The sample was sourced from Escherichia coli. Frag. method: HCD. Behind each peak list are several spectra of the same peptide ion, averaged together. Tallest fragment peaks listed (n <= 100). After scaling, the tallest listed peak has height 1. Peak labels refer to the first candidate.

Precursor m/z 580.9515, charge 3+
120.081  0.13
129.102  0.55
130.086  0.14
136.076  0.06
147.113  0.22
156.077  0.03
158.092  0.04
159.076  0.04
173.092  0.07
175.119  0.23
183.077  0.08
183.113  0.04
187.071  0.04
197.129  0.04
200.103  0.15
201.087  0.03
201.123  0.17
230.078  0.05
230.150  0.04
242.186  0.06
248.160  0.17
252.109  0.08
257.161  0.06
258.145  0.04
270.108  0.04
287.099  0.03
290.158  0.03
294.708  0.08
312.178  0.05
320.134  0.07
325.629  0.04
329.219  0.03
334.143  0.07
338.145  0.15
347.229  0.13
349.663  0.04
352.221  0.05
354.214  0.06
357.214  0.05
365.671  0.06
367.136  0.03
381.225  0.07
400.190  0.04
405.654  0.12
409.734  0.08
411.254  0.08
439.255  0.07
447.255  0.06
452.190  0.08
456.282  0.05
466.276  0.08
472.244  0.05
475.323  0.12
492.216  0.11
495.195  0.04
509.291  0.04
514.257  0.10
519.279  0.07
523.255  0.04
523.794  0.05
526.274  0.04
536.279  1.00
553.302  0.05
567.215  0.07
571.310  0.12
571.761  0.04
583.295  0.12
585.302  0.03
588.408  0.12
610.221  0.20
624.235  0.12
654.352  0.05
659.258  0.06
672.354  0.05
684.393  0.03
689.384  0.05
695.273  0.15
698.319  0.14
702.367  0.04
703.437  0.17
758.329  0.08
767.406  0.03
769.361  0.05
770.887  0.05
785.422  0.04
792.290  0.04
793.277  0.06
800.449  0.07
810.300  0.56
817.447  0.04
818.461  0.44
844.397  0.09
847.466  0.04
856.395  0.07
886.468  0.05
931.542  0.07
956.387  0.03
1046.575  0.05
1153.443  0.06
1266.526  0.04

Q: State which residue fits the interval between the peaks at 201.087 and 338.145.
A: gap=137.058; residue=histidine (H); residue mass=137.059

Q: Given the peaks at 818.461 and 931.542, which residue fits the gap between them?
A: Measured gap 113.081 versus residue mass 113.084: a match to leucine or isoleucine (L/I).

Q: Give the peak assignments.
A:
  147.113 y1
  248.160 y2
  347.229 y3
  475.323 y4
  588.408 y5
  294.708 y5²⁺
  703.437 y6
  352.221 y6²⁺
  818.461 y7
  409.734 y7²⁺
  931.542 y8
  466.276 y8²⁺
  1046.575 y9
  523.794 y9²⁺
  770.887 y14²⁺
  514.257 y14³⁺
  201.087 b2
  338.145 b3
  452.190 b4
  567.215 b5
  624.235 b6
  695.273 b7
  810.300 b8
  405.654 b8²⁺
  1153.443 b11
  1266.526 b12
  129.102 y1-H2O
  130.086 y1-NH3
  230.150 y2-H2O
  329.219 y3-H2O
  800.449 y7-H2O
  183.077 b2-H2O
  320.134 b3-H2O
  792.290 b8-H2O
  793.277 b8-NH3
  173.092 a2
  159.076 int AD-CO
  183.113 int VT-H2O
  187.071 int AD
  201.123 int VT
  230.078 int ND
  242.186 int LK
  252.109 int HN
  287.099 int NDG
  357.214 int DLK
  367.136 int HND
  456.282 int DLKV
  472.244 int DDLK

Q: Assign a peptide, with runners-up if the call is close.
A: AEHNDGADIDDLKVTK (0.99)